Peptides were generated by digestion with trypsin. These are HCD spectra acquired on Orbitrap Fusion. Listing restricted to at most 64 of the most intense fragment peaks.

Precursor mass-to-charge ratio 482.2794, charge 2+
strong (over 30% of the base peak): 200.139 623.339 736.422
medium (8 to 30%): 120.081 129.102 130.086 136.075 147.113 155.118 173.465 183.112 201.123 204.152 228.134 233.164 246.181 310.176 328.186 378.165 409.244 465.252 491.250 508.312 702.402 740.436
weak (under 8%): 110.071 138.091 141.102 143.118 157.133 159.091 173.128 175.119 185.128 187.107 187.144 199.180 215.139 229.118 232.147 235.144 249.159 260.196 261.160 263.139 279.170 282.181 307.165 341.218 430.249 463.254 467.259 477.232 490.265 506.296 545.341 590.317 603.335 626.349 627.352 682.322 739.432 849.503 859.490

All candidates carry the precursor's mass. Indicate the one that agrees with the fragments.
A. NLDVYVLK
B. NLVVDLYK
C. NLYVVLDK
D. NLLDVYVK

Answer: D
Matched b and y ions: 5 for A, 5 for B, 5 for C and 9 for D.

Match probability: 99%
Fragment matches:
| m/z | ion |
|---|---|
| 147.113 | y1 |
| 246.181 | y2 |
| 409.244 | y3 |
| 508.312 | y4 |
| 623.339 | y5 |
| 736.422 | y6 |
| 849.503 | y7 |
| 228.134 | b2 |
| 341.218 | b3 |
| 129.102 | y1-H2O |
| 130.086 | y1-NH3 |
| 200.139 | a2 |
| 201.123 | internal LD-CO |
| 229.118 | internal LD |
| 235.144 | internal VY-CO |
| 263.139 | internal VY |
| 328.186 | internal LDV |
| 378.165 | internal DVY |
| 477.232 | internal DVYV |
| 491.250 | internal LDVY |
| 136.075 | Imm-Y |